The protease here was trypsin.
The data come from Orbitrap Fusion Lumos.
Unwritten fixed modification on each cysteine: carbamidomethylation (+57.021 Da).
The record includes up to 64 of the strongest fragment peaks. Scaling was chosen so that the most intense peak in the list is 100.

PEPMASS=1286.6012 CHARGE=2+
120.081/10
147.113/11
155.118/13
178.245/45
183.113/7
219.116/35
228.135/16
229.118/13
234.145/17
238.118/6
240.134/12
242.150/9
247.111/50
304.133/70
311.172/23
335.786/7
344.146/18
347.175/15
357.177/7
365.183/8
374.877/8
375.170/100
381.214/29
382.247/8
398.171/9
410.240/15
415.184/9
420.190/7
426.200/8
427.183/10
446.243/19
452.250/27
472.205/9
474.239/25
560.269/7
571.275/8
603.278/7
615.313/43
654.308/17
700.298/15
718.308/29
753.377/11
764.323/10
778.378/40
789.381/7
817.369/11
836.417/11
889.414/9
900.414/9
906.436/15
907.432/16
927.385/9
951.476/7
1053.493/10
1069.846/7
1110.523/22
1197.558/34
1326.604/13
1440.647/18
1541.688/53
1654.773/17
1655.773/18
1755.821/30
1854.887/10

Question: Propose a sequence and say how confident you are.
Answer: M[+15.9949]VGAVEDVTITNESGFQYYAFSK (confident, 99%)

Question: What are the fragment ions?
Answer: y1 147.113 | y2 234.145 | y3 381.214 | y4 452.250 | y5 615.313 | y6 778.378 | y7 906.436 | y9 1110.523 | y10 1197.558 | y11 1326.604 | y12 1440.647 | y13 1541.688 | y14 1654.773 | y15 1755.821 | y16 1854.887 | b2 247.111 | b3 304.133 | b4 375.170 | b5 474.239 | b6 603.278 | b7 718.308 | b8 817.369 | y7-17 889.414 | b2-64 183.113 | b3-64 240.134 | b4-64 311.172 | b5-64 410.240 | b7-64 654.308 | b7-18 700.298 | b8-64 753.377 | b9-18 900.414 | a2 219.116 | a4 347.175 | a5 446.243 | a8 789.381 | internal VGA 228.135 | internal VE 229.118 | internal VED 344.146 | internal GAVE 357.177 | internal YYA 398.171 | internal AVED 415.184 | internal SGFQ 420.190 | immonium F 120.081 | y7 M+1 907.432 | y14 M+1 1655.773

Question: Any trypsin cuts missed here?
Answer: Zero.

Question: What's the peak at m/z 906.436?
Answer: The annotation at m/z 906.436 is y7, which stands for the last 7 residues (QYYAFSK), charge 1+.

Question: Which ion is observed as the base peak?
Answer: The signal at m/z 375.170 is annotated b4: the first 4 residues (MVGA), charge 1+.

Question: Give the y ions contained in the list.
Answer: y1, y2, y3, y4, y5, y6, y7, y9, y10, y11, y12, y13, y14, y15 and y16.